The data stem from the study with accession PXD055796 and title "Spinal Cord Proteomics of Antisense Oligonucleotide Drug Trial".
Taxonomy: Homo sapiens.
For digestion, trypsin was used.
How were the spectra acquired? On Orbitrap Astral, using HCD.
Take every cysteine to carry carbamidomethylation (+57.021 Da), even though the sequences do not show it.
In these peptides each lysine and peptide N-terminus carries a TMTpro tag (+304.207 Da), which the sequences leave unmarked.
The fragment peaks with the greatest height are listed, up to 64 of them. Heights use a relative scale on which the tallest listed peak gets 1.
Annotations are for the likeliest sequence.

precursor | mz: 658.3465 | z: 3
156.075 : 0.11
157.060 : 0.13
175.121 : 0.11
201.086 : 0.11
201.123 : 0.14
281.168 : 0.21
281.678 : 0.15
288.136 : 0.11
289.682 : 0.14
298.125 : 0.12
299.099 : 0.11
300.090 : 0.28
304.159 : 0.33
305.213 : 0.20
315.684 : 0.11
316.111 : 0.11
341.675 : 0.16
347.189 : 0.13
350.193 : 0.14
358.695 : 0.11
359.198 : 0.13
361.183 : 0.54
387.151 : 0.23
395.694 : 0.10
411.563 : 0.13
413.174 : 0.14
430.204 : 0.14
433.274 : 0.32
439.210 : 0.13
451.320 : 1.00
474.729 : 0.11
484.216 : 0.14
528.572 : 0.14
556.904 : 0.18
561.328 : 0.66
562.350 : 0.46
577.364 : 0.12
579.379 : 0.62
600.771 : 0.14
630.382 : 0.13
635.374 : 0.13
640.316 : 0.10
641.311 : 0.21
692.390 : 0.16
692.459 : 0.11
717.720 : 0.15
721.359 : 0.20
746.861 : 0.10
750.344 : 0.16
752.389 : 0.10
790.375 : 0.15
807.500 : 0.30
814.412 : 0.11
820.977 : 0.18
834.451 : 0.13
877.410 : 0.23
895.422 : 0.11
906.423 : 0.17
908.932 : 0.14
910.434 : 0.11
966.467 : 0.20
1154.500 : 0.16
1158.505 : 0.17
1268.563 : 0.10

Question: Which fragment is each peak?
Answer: 281.68 [y2-NH3++]; 305.21 [whole tag]; 316.11 [internal AED]; 387.15 [internal AAED]; 433.27 [b1+]; 451.32 [y1+]; 561.33 [b2+]; 562.35 [y2-NH3+]; 579.38 [y2+]; 692.46 [y3+]; 721.36 [b3+]; 790.38 [b4-H2O+]; 807.50 [y4+]; 877.41 [b5-H2O+]; 895.42 [b5+]; 966.47 [b6+]

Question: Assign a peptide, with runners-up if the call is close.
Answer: QQCSSAAEDLQK, 99%

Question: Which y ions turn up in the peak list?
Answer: y1, y2, y3 and y4.

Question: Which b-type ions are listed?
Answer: b1, b2, b3, b5 and b6.